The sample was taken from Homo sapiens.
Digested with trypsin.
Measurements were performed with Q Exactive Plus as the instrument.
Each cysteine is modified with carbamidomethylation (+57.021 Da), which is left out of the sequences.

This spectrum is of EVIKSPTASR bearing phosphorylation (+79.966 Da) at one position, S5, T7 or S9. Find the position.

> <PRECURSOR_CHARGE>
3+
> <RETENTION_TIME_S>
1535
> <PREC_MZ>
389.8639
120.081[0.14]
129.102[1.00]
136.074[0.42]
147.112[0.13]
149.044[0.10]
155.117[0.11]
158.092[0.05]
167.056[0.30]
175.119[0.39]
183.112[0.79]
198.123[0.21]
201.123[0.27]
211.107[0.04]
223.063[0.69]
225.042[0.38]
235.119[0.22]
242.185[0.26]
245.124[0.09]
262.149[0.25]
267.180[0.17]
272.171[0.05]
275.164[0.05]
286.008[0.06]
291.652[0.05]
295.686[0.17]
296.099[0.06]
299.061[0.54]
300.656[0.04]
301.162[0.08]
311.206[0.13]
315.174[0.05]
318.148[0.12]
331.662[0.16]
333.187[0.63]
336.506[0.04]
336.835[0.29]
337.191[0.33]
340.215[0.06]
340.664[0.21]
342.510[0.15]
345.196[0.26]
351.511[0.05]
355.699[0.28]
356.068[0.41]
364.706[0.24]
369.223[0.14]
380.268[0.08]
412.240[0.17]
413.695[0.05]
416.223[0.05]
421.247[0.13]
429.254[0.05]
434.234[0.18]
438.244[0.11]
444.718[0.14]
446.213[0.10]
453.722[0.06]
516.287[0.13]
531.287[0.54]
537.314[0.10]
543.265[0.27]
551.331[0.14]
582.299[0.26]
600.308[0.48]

Answer: S5 (EVIKS[Phospho]PTASR). Take y4 at 434.234 and y5 at 531.287: this evidence fits S5 and not T7. y2 at 262.149, y3 at 333.187 and y5 at 531.287 will fit S5 but will not fit S9.

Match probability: 0.99
Fragment annotation:
158.092,y1-NH3
175.119,y1
201.123,a2
211.107,b2-H2O
245.124,y2-NH3
262.149,y2
300.656,y6-H3PO4^2
315.174,y3-H2O
333.187,y3
364.706,y7-H3PO4^2
413.695,y7^2
416.223,y4-H2O
421.247,y8-H3PO4^2
434.234,y4
444.718,b8-H2O^2
453.722,b8^2
531.287,y5
600.308,y6-H3PO4